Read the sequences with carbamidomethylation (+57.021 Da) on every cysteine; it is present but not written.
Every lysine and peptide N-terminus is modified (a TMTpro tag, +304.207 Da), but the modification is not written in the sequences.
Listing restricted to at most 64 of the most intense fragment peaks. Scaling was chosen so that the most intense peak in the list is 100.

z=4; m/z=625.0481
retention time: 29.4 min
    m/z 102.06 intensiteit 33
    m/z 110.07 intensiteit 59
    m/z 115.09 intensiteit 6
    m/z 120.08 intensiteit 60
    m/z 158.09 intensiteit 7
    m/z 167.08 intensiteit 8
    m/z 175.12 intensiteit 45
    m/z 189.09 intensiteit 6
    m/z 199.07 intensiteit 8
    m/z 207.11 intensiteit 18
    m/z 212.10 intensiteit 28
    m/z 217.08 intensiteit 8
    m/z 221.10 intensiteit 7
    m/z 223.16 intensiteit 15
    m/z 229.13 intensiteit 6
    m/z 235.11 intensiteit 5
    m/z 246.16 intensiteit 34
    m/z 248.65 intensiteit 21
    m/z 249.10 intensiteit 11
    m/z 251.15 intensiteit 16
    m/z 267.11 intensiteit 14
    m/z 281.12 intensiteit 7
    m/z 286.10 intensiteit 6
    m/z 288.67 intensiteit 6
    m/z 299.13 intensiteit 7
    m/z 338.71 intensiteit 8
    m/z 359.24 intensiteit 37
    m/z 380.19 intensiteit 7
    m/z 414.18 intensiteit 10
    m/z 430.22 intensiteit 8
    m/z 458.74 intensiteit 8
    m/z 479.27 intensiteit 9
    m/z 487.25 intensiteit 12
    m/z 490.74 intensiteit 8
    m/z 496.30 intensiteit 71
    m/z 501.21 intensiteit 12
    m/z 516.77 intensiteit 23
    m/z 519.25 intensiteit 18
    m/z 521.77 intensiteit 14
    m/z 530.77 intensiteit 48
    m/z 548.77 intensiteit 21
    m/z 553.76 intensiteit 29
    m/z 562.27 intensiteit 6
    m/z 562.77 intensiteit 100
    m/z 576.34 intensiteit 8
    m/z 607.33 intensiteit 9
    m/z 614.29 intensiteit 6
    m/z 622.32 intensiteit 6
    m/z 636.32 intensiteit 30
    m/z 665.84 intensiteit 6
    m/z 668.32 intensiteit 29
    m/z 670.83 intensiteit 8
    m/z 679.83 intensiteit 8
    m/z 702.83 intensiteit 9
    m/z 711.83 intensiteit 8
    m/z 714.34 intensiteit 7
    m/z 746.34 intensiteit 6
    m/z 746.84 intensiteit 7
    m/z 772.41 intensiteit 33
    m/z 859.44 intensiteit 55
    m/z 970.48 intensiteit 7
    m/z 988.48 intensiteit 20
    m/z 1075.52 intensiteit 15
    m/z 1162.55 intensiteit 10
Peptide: RDQM(ox)EGSPNSSESFEHIAR 99%
Calculated mass: 2496.1624 Da
Bonds covered: 13 of 18
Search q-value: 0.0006
Protein: Protein PRRC2C (PRRC2C, Q9Y520)
Location: 773-791
Taxon: Homo sapiens
Precursor neutral mass: 2496.163 Da
Residues the ladder does not order: R1-D2, Q3-E5, P8-N9, F14-E15
Marked peaks:
    m/z 102.06 intensiteit 33 "E immonium"
    m/z 110.07 intensiteit 59 "H immonium"
    m/z 115.09 intensiteit 6 "none"
    m/z 120.08 intensiteit 60 "F immonium"
    m/z 158.09 intensiteit 7 "y1-NH3"
    m/z 167.08 intensiteit 8 "none"
    m/z 175.12 intensiteit 45 "y1"
    m/z 189.09 intensiteit 6 "int SE-CO"
    m/z 199.07 intensiteit 8 "int SE-H2O"
    m/z 207.11 intensiteit 18 "int SF-CO"
    m/z 212.10 intensiteit 28 "int PN"
    m/z 217.08 intensiteit 8 "int SE"
    m/z 221.10 intensiteit 7 "none"
    m/z 223.16 intensiteit 15 "int HI-CO"
    m/z 229.13 intensiteit 6 "y2-NH3"
    m/z 235.11 intensiteit 5 "int SF"
    m/z 246.16 intensiteit 34 "y2"
    m/z 248.65 intensiteit 21 "y4++"
    m/z 249.10 intensiteit 11 "int EH-H2O"
    m/z 251.15 intensiteit 16 "int HI"
    m/z 267.11 intensiteit 14 "int EH"
    m/z 281.12 intensiteit 7 "int SPN-H2O"
    m/z 286.10 intensiteit 6 "none"
    m/z 288.67 intensiteit 6 "b2++"
    m/z 299.13 intensiteit 7 "int SPN"
    m/z 338.71 intensiteit 8 "none"
    m/z 359.24 intensiteit 37 "y3"
    m/z 380.19 intensiteit 7 "int EHI"
    m/z 414.18 intensiteit 10 "int FEH"
    m/z 430.22 intensiteit 8 "y7++"
    m/z 458.74 intensiteit 8 "none"
    m/z 479.27 intensiteit 9 "y4-NH3"
    m/z 487.25 intensiteit 12 "none"
    m/z 490.74 intensiteit 8 "b5++"
    m/z 496.30 intensiteit 71 "y4"
    m/z 501.21 intensiteit 12 "int SFEH"
    m/z 516.77 intensiteit 23 "none"
    m/z 519.25 intensiteit 18 "b6++"
    m/z 521.77 intensiteit 14 "none"
    m/z 530.77 intensiteit 48 "none"
    m/z 548.77 intensiteit 21 "none"
    m/z 553.76 intensiteit 29 "b7-H2O++"
    m/z 562.27 intensiteit 6 "none"
    m/z 562.77 intensiteit 100 "b7++"
    m/z 576.34 intensiteit 8 "b2"
    m/z 607.33 intensiteit 9 "y5-H2O"
    m/z 614.29 intensiteit 6 "none"
    m/z 622.32 intensiteit 6 "none"
    m/z 636.32 intensiteit 30 "none"
    m/z 665.84 intensiteit 6 "none"
    m/z 668.32 intensiteit 29 "b9++"
    m/z 670.83 intensiteit 8 "none"
    m/z 679.83 intensiteit 8 "none"
    m/z 702.83 intensiteit 9 "b10-H2O++"
    m/z 711.83 intensiteit 8 "b10++"
    m/z 714.34 intensiteit 7 "none"
    m/z 746.34 intensiteit 6 "b11-H2O++"
    m/z 746.84 intensiteit 7 "b11-H2O++ isotope"
    m/z 772.41 intensiteit 33 "y6"
    m/z 859.44 intensiteit 55 "y7"
    m/z 970.48 intensiteit 7 "y8-H2O"
    m/z 988.48 intensiteit 20 "y8"
    m/z 1075.52 intensiteit 15 "y9"
    m/z 1162.55 intensiteit 10 "y10"

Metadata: Sample: Homo sapiens. Conditions of this sample: strain: PC3; fraction: 18. Digest: trypsin. These are HCD spectra acquired on Q Exactive.